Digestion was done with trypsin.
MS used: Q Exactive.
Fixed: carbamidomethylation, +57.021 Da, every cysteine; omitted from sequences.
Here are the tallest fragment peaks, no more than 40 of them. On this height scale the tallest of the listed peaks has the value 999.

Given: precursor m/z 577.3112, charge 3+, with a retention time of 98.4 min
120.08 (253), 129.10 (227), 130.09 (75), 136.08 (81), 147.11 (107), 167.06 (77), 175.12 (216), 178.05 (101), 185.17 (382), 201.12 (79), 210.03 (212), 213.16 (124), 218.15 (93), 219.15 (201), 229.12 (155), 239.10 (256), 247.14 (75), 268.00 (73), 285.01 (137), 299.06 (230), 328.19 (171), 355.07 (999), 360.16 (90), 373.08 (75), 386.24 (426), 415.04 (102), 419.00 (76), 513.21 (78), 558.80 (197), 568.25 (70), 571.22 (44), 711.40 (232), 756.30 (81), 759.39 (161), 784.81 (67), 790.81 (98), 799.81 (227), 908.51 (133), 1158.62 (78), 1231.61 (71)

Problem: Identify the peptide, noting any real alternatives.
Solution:
1) IVDLMFDGKPIDPAAK: 99%

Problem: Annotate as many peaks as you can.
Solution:
120.08: F immonium
129.10: y1-H2O
130.09: y1-NH3
147.11: y1
185.17: a2
201.12: y2-NH3
213.16: b2
218.15: y2
328.19: b3
360.16: int DLM
386.24: y4
558.80: b10++
711.40: y7
759.39: y14++
1158.62: y11

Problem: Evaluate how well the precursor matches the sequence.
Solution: m/z calculated: 577.3113. Resulting error: -0.2 ppm.

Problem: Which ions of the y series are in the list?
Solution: y1, y2, y4, y7, y11 and y14.